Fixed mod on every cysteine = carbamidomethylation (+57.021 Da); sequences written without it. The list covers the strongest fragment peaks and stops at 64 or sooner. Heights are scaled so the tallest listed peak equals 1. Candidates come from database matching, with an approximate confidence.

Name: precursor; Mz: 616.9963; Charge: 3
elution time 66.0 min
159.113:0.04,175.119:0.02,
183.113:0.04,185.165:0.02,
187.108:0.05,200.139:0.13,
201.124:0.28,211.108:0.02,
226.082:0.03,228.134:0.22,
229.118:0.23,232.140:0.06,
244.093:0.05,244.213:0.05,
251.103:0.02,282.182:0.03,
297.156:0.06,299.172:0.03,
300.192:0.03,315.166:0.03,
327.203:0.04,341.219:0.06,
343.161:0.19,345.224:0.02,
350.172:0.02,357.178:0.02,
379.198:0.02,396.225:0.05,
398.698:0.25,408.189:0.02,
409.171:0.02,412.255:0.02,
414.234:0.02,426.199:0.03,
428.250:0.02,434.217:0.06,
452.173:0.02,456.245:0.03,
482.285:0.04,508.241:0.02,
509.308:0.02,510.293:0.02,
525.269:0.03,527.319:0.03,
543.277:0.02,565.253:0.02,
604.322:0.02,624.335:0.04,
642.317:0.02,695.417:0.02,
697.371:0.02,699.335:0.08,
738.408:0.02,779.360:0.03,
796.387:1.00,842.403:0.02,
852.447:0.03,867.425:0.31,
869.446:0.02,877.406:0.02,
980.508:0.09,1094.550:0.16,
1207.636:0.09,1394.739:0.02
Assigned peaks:
mz,ion
159.113,SV-CO internal
175.119,y1
187.108,SV internal
200.139,NL-CO internal
201.124,a2
211.108,b2-H2O
226.082,EN-H2O internal
228.134,NL internal
229.118,b2
232.140,y2
244.093,EN internal
282.182,LAP internal
299.172,NLA internal
300.192,LSV internal
315.166,a3
327.203,VLN internal
341.219,LNL internal
343.161,b3
345.224,y3
350.172,y6²⁺
357.178,ENL internal
396.225,NLAP internal
398.698,y7²⁺
412.255,LNLA internal
414.234,NLSV internal
428.250,a4
434.217,y8²⁺
452.173,PGCH internal
456.245,b4
482.285,y4
525.269,b5-H2O
543.277,b5
565.253,PGCHI internal
604.322,y11²⁺
624.335,b6-H2O
642.317,y5
697.371,y13²⁺
699.335,y6
738.408,b7-NH3
779.360,y7-NH3
796.387,y7
852.447,b8-NH3
867.425,y8
980.508,y9
1094.550,y10
1207.636,y11
Proposed peptide: VENLSVLNLAPGCHIGR, probability 0.99
Modified residues: only the fixed ones
Chemical formula: C79H133N25O24S
Calculated mass: 1847.9676 Da
Share of listed intensity explained: 90%
Measured neutral mass: 1847.967 Da
Order taken from the database: V1-E2

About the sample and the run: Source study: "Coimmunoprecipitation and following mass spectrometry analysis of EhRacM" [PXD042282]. The origin of the sample is Entamoeba histolytica HM-1:IMSS. Sample details: strain: HM-1:IMSS; material: trophozoites; genotype: HA-EhRacM overexpression; treatment: DSP crosslinking; medium: BIS medium; extract: anti-HA co-immunoprecipitation eluate. Enzyme: trypsin. Analysis was carried out on Orbitrap Fusion Lumos.